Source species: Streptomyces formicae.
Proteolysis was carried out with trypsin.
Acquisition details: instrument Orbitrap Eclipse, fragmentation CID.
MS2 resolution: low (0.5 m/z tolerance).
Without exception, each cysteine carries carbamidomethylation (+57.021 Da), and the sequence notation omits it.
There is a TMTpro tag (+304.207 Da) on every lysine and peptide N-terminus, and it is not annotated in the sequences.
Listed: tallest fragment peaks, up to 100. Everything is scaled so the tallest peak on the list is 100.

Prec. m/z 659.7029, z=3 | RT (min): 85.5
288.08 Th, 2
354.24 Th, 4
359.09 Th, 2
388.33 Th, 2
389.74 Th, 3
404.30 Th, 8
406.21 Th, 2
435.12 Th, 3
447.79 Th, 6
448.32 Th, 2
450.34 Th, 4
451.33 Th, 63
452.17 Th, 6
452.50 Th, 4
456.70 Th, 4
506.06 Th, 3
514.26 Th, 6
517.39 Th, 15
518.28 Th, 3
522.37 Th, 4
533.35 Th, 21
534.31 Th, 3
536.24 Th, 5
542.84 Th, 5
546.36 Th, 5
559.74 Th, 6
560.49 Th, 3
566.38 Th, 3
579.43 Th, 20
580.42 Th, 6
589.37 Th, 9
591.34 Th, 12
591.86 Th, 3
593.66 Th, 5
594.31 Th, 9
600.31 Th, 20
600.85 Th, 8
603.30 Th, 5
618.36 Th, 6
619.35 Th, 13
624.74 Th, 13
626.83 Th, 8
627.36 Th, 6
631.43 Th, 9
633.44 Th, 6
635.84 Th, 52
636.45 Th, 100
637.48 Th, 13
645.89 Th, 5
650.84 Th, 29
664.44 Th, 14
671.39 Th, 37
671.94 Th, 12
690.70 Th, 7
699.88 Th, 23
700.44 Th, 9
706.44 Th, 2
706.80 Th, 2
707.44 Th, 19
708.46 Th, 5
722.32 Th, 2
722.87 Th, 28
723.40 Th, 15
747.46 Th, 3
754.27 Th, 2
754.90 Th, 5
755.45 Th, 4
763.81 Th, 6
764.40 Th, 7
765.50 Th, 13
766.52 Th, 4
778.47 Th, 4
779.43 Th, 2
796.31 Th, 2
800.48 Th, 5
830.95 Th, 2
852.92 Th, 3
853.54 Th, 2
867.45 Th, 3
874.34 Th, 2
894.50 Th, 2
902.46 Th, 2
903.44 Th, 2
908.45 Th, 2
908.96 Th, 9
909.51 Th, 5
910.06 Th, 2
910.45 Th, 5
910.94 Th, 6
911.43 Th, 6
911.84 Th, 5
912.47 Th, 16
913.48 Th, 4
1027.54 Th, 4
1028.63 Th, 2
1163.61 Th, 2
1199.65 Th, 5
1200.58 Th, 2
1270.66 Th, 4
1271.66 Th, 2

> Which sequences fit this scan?
VIFTFDGDAAGQK
Reliability: almost certain, 99%

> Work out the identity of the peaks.
mz,ion
404.30,b(1)
451.33,y(1)
452.17,y(1) isotope
514.26,b(6)^2+
517.39,b(2)
518.28,b(2) isotope
533.35,y(8)^2+
542.84,b(7)^2+
579.43,y(2)
580.42,y(2) isotope
591.34,b(8)-18^2+
600.31,b(8)^2+
618.36,y(3)-18
619.35,y(3)-17
626.83,b(9)-18^2+
635.84,b(9)^2+
636.45,y(3)
637.48,y(3) isotope
664.44,b(3)
671.39,b(10)^2+
699.88,b(11)^2+
707.44,y(4)
708.46,y(4) isotope
747.46,b(4)-18
765.50,b(4)
766.52,b(4) isotope
778.47,y(5)
779.43,y(5) isotope
912.47,b(5)
913.48,b(5) isotope
1027.54,b(6)
1028.63,b(6) isotope
1199.65,b(8)
1200.58,b(8) isotope
1270.66,b(9)
1271.66,b(9) isotope

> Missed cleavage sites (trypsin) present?
Zero.